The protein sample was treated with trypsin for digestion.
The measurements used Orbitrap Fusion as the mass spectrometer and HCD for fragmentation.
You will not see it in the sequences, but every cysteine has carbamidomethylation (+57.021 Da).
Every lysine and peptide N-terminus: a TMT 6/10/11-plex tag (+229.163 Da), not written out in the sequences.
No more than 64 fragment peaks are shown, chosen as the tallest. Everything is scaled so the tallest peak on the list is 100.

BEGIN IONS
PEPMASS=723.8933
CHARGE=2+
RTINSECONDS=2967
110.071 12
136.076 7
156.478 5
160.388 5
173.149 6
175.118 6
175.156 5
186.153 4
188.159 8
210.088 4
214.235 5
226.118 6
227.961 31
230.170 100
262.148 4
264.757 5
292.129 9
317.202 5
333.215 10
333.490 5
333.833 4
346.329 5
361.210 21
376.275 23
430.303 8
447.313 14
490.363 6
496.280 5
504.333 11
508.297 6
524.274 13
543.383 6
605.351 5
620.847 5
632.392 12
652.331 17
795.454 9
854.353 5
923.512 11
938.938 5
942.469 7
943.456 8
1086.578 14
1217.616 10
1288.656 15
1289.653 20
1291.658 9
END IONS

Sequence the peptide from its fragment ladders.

The 2+ precursor at m/z 723.8933 corresponds to a neutral mass of 1445.772 Da.

y ions: C-terminus first, starting mass water plus a proton (19.018):
y1 376.275: +357.257 = K(+229.16)
y2 504.333: +128.058 = Q
y3 632.392: +128.059 = Q
y4 795.454: +163.062 = Y
y5 923.512: +128.058 = Q
y6 1086.578: +163.066 = Y
The last y ion falls 360.20 short of MH+, which corresponds to M with the terminal +229.16

The b series goes from the N-terminus, and its starting value is a proton (1.007):
b1 361.210: +360.203 = M with the terminal +229.16
b2 524.274: +163.064 = Y
b3 652.331: +128.057 = Q
b5 943.456: +291.125 = a gap that may be Q + Y (this step gives no order)
Delta mass, final b ion to full peptide (MH+ minus water): 485.31 = a gap that may be K(+229.16) + Q (this step gives no order)

For the matched peptide, MYQYQQK, the calculated mass is 1445.774 Da.

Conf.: high, 99%
Explained peaks:
  136.076 imm Y
  230.170 cleaved tag
  333.215 a1
  361.210 b1
  376.275 y1
  496.280 a2
  504.333 y2
  524.274 b2
  632.392 y3
  652.331 b3
  795.454 y4
  923.512 y5
  943.456 b5
  1086.578 y6